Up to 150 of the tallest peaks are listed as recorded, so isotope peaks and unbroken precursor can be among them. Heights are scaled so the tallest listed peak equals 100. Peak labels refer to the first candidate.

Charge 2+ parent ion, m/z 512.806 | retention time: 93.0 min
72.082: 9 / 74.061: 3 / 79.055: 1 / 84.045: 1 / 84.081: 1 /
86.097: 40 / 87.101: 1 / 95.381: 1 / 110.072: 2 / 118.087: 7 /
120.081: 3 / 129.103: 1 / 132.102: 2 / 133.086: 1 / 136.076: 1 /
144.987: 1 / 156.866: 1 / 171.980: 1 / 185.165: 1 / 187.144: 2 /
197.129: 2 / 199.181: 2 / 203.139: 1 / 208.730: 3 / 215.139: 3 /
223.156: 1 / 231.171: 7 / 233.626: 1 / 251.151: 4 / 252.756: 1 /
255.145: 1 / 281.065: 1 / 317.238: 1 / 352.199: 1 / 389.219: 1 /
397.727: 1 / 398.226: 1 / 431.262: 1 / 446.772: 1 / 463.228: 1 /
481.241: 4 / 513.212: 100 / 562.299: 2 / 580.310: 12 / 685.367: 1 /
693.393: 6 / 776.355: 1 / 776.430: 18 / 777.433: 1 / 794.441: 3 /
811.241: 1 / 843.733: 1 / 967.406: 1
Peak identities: 118.087: y1 +V, 231.171: y2 +L, 251.151: b2 +HL, 352.199: b3 +T, 481.241: b4 +E, 580.310: b5 +V, 693.393: b6 +L, 794.441: b7 +T, 397.727: b7(2+), 463.228: b4-H2O, 562.299: b5-H2O, 776.430: b7-H2O, 223.156: a2, 187.144: internal LT-CO, 197.129: internal LT-H2O, 215.139: internal LT, 72.082: immonium V, 74.061: immonium T, 84.045: immonium E-H2O, 86.097: immonium L/I, 110.072: immonium H, 87.101: immonium L/I 13C, 777.433: b7-H2O 13C
Plausible peptides:
* HLTEVLTLV - very high
PTMs: none; Monoisotopic mass: 1023.5964 Da; Explained intensity: 51%; Cleavages seen: 7 of 8; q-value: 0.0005; Taxon: Homo sapiens; Order not shown by the fragments: H1-L2

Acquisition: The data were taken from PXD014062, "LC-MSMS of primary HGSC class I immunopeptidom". Source species: Homo sapiens. The sample: material: ovarian tumor tissue; clinical group: high-grade serous ovarian carcinoma; extract: MHC class I immunoprecipitated peptides (W6/32). Take into account that no protease digestion was applied to these peptides. Acquisition instrument: Q Exactive HF.